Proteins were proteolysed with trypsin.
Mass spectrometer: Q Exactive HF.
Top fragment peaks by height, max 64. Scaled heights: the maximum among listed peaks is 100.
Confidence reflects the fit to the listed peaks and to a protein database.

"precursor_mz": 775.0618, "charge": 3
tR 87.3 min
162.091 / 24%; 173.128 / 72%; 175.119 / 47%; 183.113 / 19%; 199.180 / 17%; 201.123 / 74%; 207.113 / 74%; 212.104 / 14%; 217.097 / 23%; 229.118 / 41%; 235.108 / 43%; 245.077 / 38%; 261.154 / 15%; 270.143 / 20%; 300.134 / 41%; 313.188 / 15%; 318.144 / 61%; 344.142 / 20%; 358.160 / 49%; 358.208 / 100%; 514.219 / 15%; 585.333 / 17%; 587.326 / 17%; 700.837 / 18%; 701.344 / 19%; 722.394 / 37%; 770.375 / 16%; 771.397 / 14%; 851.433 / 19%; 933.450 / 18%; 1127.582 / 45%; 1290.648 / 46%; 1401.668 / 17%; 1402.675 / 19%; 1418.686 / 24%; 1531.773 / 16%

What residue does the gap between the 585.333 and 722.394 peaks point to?
They sit 137.061 apart, and that matches histidine (H) (residue mass 137.059).

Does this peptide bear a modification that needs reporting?
No modifications to list.

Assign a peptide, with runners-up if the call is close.
FSTVEDLIQYYLEHNLPNK (prob. 99%)

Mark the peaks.
173.128 is int(TV-CO), 183.113 is int(TV-H2O), 201.123 is int(TV), 207.113 is a2, 212.104 is int(PN), 217.097 is b2-H2O, 229.118 is int(VE), 235.108 is b2, 245.077 is int(ED), 261.154 is y2, 318.144 is b3-H2O, 344.142 is int(VED), 358.160 is int(EDL), 358.208 is y3, 585.333 is y5, 701.344 is y11-NH3++, 722.394 is y6, 851.433 is y7, 1127.582 is y9, 1290.648 is y10, 1401.668 is y11-NH3, 1402.675 is y11-NH3 M+1, 1418.686 is y11, 1531.773 is y12